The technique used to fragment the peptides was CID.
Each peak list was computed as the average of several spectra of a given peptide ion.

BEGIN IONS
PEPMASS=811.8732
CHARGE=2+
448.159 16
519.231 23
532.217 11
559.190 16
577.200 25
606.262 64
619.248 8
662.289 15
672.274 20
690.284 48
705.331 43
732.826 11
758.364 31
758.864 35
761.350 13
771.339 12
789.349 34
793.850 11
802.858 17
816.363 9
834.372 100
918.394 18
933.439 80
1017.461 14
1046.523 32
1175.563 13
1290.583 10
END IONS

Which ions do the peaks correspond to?
448.159 -> b5, 519.231 -> y5, 559.190 -> b6-H2O, 577.200 -> b6, 606.262 -> y6, 662.289 -> a7, 672.274 -> b7-H2O, 690.284 -> b7, 705.331 -> y7, 732.826 -> y14++, 761.350 -> a8, 771.339 -> b8-H2O, 789.349 -> b8, 802.858 -> p-H2O++, 816.363 -> y8-H2O, 834.372 -> y8, 918.394 -> b9, 933.439 -> y9, 1017.461 -> b10, 1046.523 -> y10, 1175.563 -> y11

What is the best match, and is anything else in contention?
ASSSDELVEVSGEADK
Match confidence: confident